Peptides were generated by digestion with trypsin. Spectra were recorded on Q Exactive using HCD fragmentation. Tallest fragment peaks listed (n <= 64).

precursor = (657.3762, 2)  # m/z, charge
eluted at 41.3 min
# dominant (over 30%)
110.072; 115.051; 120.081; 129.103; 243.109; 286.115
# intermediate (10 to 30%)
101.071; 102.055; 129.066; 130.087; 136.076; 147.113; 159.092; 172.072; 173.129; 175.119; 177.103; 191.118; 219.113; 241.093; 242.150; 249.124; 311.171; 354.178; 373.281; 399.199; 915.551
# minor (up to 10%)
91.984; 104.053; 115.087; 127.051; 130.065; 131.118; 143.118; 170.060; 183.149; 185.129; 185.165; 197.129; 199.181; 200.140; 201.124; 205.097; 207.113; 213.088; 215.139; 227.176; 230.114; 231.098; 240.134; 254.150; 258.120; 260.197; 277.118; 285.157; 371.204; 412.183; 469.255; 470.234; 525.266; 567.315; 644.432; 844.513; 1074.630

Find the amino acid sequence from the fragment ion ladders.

The precursor, m/z 657.3762 with charge state 2+, has neutral mass 1312.738 Da.

y series, C-terminal residue first, counted from water plus a proton (19.018):
y1 147.113: +128.095 = K
y2 260.197: +113.084 = L/I
y3 373.281: +113.084 = L/I
y ion 644.432: +271.151 = an unassigned stretch
y ion 844.513: +200.081 = a gap, perhaps A + E
y ion 915.551: +71.038 = A
Subtracting the last y ion from MH+: 398.19 = an unassigned stretch

b series, N-terminal end first, starting from the mass of a proton (1.007):
b ion 115.051: +114.044 = tentatively N, or G + G
b ion 172.072: +57.021 = G
b ion 286.115: +114.043 = N
b ion 399.199: +113.084 = L/I
b ion 470.234: +71.035 = A

The steps fix <114.044>GNLA<200.081><271.151>LLK, where a mass stands for residues that they leave open. L = Leu or Ile.

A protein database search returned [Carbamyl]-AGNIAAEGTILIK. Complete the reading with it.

[Carbamyl]-A weighs 114.043, for the gap of 114.044.
AE weighs 200.080, for the gap of 200.081.
GTI weighs 271.153, for the gap of 271.151.
Peptide mass: 1312.735 Da (calculated).

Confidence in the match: fairly high
Assignments:
| m/z | ion |
|---|---|
| 102.06 | imm. E |
| 115.05 | b1 |
| 129.10 | y1-H2O |
| 130.09 | y1-NH3 |
| 147.11 | y1 |
| 172.07 | b2 |
| 258.12 | a3 |
| 260.20 | y2 |
| 285.16 | internal GNI |
| 286.12 | b3 |
| 371.20 | a4 |
| 373.28 | y3 |
| 399.20 | b4 |
| 470.23 | b5 |
| 644.43 | y6 |
| 844.51 | y8 |
| 915.55 | y9 |